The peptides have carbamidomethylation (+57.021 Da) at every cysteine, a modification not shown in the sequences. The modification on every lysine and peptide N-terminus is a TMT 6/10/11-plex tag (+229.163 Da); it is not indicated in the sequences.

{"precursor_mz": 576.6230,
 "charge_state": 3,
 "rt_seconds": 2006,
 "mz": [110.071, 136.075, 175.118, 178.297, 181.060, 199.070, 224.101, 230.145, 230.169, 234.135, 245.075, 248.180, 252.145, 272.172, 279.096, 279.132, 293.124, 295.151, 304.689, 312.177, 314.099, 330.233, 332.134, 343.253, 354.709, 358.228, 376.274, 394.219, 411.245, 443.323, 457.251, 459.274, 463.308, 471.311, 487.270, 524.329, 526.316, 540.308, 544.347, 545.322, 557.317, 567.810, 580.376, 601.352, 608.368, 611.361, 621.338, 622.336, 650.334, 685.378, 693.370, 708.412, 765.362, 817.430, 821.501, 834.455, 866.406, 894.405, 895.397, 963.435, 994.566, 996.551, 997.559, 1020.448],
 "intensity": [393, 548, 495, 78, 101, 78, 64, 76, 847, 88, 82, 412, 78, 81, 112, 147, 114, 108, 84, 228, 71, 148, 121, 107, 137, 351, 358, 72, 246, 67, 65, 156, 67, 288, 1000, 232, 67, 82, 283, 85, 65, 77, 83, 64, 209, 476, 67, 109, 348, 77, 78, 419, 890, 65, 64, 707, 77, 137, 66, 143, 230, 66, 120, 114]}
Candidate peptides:
- QEYDES(-h2o)GPSIVHR	90%
PTMs: dehydration on S6 | Calculated monoisotopic mass: 1726.8478 Da | Precursor error: -0.3 ppm | Matched intensity: 68% | Bond coverage: 11 of 12 | Measured neutral mass: 1726.847 Da
Peak assignments:
| m/z | ion |
|---|---|
| 110.07 | imm(H) |
| 136.08 | imm(Y) |
| 175.12 | y1 |
| 181.06 | internal ES(-h2o)-H2O |
| 199.07 | internal ES(-h2o) |
| 224.10 | internal S(-h2o)GP |
| 230.17 | whole tag |
| 245.08 | internal DE |
| 279.10 | internal YD |
| 295.15 | y2-NH3 |
| 312.18 | y2 |
| 314.10 | internal DES(-h2o) |
| 330.23 | a1 |
| 354.71 | y6(2+) |
| 358.23 | b1 |
| 394.22 | y3-NH3 |
| 411.25 | y3 |
| 459.27 | a2 |
| 487.27 | b2 |
| 524.33 | y4 |
| 611.36 | y5 |
| 622.34 | a3 |
| 650.33 | b3 |
| 708.41 | y6 |
| 765.36 | b4 |
| 817.43 | y8-NH3 |
| 834.46 | y8 |
| 866.41 | a5 |
| 894.41 | b5 |
| 1020.45 | b7 |

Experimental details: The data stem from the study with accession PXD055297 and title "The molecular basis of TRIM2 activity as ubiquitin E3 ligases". Species in the dataset: Homo sapiens and Mus musculus. The protease here was trypsin. Ions fragmented via HCD.